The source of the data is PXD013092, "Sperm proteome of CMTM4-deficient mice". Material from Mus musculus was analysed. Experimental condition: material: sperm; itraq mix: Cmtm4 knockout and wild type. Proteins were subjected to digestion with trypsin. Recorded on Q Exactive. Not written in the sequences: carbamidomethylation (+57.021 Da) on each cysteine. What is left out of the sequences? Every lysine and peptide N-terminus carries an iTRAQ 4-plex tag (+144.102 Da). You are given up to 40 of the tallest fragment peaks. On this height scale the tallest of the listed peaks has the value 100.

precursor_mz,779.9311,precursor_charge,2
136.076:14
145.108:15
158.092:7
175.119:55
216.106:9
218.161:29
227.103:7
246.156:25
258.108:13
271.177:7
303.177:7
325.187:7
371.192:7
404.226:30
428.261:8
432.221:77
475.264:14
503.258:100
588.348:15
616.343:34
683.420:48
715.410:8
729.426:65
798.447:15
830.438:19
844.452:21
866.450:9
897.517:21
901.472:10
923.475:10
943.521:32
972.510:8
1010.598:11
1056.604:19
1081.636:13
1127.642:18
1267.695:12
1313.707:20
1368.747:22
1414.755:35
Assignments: 503.258 (b4) | 432.221 (b3) | 729.426 (y7) | 175.119 (y1) | 616.343 (b5) | 943.521 (y9) | 404.226 (a3) | 218.161 (a1) | 246.156 (b1) | 844.452 (y8) | 1313.707 (y13) | 1056.604 (y10) | 830.438 (b7) | 1127.642 (y11) | 145.108 (intact tag) | 588.348 (a5) | 475.264 (a4) | 258.108 (GEA internal) | 901.472 (b8) | 972.510 (b9) | 715.410 (b6) | 158.092 (y1-NH3) | 371.192 (GEAI internal) | 303.177 (b2) | 271.177 (y2-NH3)
Best candidate: TGEAIVDAALS(+27.99)ALR
Conf.: very likely, 85%
Modifications: formylation on S11 | Calculated monoisotopic mass: 1557.8484 Da | Error: -0.5 ppm | Intensity explained: 73% | Backbone bonds with an ion: 10 of 13 | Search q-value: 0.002 | From protein: Protein disulfide-isomerase A6 (Pdia6, Q922R8)